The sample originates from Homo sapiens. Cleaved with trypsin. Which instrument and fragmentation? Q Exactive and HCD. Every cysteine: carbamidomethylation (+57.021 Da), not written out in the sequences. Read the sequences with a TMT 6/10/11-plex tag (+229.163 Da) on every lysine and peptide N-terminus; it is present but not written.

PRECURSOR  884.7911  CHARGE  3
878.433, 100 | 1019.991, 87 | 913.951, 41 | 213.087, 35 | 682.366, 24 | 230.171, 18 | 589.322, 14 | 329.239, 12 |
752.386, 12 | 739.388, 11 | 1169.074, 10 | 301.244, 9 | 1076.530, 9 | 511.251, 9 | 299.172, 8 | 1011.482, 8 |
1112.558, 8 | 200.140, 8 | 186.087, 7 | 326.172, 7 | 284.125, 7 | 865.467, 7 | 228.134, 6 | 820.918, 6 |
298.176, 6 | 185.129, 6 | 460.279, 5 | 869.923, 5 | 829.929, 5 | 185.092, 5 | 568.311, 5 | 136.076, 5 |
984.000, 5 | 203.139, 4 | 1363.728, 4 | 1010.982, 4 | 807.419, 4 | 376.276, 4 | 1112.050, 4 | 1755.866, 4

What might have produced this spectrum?
VMEYINRLDNYDAPDIANIAI (prob. 99%)

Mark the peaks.
y2 at 203.139 | b1 at 329.239 | b2 at 460.279 | b3 at 589.322 | b4 at 752.386 | b5 at 865.467 | b7^2+ at 568.311 | b9 at 1363.728 | b9^2+ at 682.366 | b10^2+ at 739.388 | b11^2+ at 820.918 | b12 at 1755.866 | b12^2+ at 878.433 | b13^2+ at 913.951 | b15^2+ at 1019.991 | b16^2+ at 1076.530 | b17^2+ at 1112.050 | b18^2+ at 1169.074 | y2-H2O at 185.129 | b12-NH3^2+ at 869.923 | b15-H2O^2+ at 1010.982 | b15-NH3^2+ at 1011.482 | a1 at 301.244 | PD-CO internal at 185.092 | AN internal at 186.087 | IN-CO internal at 200.140 | PD internal at 213.087 | IN internal at 228.134 | DAP internal at 284.125 | IAN internal at 299.172 | PDI internal at 326.172 | PDIAN internal at 511.251 | immonium Y at 136.076 | cleaved tag at 230.171 | b17^2+ isotope at 1112.558

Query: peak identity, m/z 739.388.
The signal at m/z 739.388 corresponds to b10^2+, namely the first 10 residues (VMEYINRLDN), charge 2+.

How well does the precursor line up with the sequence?
Theoretical m/z 884.7895; mass error +1.8 ppm.

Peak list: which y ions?
y2.

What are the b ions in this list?
b1, b2, b3, b4, b5, b7, b9, b10, b11, b12, b13, b15, b16, b17 and b18.